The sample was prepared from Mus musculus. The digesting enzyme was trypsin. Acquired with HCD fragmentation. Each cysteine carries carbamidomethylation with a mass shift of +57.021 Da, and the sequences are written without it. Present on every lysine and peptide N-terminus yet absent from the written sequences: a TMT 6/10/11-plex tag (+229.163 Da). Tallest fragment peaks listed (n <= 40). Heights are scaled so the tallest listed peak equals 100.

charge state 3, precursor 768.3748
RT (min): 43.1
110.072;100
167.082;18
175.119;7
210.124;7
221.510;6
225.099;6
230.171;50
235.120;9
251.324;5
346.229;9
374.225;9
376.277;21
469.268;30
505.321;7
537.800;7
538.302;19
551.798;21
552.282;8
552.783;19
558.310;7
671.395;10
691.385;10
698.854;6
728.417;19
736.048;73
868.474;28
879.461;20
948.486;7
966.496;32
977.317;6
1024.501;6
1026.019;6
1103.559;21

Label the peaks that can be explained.
376.28 is y1 +K, 505.32 is y2 +E, 691.39 is y4 +GE, 879.46 is y6 +ST, 966.50 is y7 +S, 1103.56 is y8 +H, 552.28 is y8^2, 374.23 is b2 +GS, 558.31 is b4 +PS, 671.40 is b5 +L, 728.42 is b6 +G, 948.49 is y7-H2O, 868.47 is b8-H3PO4, 551.80 is b10-H3PO4^2, 346.23 is a2, 225.10 is int HS, 235.12 is int PH, 110.07 is imm. H, 230.17 is whole tag

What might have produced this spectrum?
GSPSLGAS[Phospho]PHHSSTGEEK (almost certain)

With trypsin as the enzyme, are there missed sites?
Missed sites: 0.

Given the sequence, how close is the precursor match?
The m/z should be 768.3738 in theory, so the error is +1.3 ppm.

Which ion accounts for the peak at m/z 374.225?
Identity of m/z 374.225: b2 - the first 2 residues (GS), charge 1+.